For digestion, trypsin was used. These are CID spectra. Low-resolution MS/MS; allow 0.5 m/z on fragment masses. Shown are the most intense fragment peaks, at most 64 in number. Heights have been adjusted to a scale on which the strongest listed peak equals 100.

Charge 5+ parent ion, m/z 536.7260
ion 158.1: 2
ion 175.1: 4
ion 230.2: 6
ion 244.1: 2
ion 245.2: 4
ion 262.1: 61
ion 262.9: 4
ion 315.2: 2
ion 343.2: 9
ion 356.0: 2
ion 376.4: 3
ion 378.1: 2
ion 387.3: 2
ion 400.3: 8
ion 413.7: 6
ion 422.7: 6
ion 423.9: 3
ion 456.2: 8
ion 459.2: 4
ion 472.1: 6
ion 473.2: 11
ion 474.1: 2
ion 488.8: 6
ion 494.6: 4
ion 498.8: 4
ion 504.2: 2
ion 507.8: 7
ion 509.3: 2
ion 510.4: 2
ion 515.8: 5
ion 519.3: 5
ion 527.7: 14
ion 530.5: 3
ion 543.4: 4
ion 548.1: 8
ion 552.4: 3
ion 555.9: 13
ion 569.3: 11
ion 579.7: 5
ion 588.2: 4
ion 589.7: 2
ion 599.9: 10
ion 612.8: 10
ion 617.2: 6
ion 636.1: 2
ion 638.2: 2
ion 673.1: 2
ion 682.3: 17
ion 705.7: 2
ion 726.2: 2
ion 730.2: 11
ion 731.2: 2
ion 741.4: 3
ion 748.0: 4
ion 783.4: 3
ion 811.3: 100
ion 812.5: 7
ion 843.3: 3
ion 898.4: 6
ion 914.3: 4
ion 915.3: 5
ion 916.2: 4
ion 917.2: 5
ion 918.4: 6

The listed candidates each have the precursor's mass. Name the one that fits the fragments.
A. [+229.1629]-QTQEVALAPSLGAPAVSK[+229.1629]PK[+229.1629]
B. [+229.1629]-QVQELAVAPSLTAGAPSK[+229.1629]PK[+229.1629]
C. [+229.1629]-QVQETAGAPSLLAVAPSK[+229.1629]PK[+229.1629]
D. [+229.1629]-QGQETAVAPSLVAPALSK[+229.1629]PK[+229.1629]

D fits best. Count the b and y ions that match: 6 for A, 8 for B, 10 for C and 16 for D.

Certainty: almost certain
Identified fragments: y2 473.2, b10^2+ or y7^2+ 599.9, y14^3+ 612.8, b3 543.4, y1 376.4, y2 isotope 474.1